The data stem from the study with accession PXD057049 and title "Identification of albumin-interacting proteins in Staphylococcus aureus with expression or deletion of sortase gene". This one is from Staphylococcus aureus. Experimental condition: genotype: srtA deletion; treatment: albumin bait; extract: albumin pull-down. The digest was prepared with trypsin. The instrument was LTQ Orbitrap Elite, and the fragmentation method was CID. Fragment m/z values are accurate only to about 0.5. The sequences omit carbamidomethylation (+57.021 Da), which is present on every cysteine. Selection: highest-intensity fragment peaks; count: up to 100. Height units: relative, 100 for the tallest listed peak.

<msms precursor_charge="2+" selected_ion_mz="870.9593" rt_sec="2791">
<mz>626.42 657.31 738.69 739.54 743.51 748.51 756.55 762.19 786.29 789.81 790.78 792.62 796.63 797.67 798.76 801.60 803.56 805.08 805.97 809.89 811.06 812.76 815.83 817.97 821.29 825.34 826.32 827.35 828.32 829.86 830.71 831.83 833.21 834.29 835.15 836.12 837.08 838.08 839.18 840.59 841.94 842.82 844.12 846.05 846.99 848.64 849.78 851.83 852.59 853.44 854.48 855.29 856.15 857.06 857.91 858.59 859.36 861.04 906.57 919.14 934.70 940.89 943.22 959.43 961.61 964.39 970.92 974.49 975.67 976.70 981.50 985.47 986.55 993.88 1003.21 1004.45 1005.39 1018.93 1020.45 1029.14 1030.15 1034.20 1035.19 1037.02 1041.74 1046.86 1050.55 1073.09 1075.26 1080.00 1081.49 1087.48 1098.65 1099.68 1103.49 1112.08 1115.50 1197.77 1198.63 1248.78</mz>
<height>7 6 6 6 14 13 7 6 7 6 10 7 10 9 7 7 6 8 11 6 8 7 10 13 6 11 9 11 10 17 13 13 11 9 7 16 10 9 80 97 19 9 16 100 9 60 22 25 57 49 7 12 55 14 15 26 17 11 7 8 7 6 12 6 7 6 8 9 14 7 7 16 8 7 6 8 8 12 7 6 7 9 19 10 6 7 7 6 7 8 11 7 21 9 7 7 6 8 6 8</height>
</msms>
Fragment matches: {"y7": 743.51, "y8": 856.15, "y9": 985.47, "y10": 1098.65, "y11": 1197.77, "b7": 756.55, "b11": 1248.78, "b6-NH3": 626.42, "b9-NH3": 981.50, "y8 M+1": 857.06, "y9 M+1": 986.55, "y10 M+1": 1099.68, "y11 M+1": 1198.63}
Top hit: MNIGQVLELHLGM(ox)AAK
ID confidence: 99%
Could also be: none close
Modifications: oxidation on M13
Formula: C75H129N21O22S2
Calculated mass: 1739.9062 Da
Intensity explained: 13%
Cleavages seen: 6 of 15
Source protein: DNA-directed RNA polymerase subunit beta (rpoB, Q932F8)
Residues: 966-981
Neutral mass: 1739.904 Da
Order taken from the database: M1-Q5, H10-L11, G12-K16